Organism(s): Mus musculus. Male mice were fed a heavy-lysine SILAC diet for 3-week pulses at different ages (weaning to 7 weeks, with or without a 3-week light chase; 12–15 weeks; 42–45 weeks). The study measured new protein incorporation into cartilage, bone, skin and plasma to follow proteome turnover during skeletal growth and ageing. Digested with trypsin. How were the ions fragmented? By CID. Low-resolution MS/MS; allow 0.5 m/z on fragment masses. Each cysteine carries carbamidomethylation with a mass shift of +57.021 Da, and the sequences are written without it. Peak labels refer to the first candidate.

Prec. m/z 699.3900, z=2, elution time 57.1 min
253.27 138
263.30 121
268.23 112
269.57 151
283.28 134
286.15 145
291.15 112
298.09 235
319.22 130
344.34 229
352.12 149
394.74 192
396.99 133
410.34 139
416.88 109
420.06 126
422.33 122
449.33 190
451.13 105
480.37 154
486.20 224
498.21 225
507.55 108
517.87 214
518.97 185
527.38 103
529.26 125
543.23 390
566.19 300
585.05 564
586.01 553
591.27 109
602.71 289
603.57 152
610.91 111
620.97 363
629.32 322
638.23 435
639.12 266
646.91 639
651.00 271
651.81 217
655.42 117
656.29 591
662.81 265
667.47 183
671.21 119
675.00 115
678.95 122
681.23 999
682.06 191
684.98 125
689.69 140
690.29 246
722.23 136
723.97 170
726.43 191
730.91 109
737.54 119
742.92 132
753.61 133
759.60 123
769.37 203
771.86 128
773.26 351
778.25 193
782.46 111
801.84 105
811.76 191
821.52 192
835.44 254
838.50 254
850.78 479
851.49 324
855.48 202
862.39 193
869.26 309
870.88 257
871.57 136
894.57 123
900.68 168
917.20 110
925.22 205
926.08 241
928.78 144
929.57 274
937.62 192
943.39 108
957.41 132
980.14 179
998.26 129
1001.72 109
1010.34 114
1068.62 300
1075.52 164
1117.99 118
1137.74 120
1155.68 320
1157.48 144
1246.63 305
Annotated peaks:
486.20 → y4
543.23 → y5 +G
656.29 → y6 +I
769.37 → y7 +L
1068.62 → y10 +SLV
1155.68 → y11 +S
629.32 → b6
855.48 → b8 +LI
851.49 → y8-17
838.50 → b8-17
690.29 → parent-18^2
Top candidate: NQSSLVLIGDAFK[Label:13C(6)]
P(correct): 0.99
Calculated mass: 1396.7658 Da
Bond coverage: 6 of 12
Organism: Mus musculus
Order taken from the database: N1-Q2, S4-V6, D10-K13